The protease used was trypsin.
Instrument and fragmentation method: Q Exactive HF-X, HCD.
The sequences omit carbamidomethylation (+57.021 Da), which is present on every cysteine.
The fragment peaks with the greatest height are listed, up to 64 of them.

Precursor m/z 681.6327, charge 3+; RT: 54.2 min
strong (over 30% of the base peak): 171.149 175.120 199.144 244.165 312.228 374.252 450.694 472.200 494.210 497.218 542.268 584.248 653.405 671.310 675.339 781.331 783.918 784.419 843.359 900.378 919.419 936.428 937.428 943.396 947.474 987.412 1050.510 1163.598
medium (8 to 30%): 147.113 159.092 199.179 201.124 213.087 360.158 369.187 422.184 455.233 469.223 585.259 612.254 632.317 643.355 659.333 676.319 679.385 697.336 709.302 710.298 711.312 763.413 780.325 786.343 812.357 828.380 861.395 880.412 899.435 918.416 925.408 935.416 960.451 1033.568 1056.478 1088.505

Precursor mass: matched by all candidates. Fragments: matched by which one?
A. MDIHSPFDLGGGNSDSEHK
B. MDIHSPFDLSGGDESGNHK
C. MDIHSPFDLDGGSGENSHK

(B)

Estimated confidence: high, 99%
Identified fragments:
y(1): 147.113
b(3): 360.158
y(8)^2+: 422.184
y(9)^2+: 450.694
y(4): 455.233
a(4): 469.223
b(8)^2+: 472.200
y(10)^2+: 494.210
b(4): 497.218
y(5): 542.268
b(5): 584.248
y(6): 671.310
y(7): 786.343
y(8): 843.359
y(9): 900.378
b(8): 943.396
y(10): 987.412
b(9): 1056.478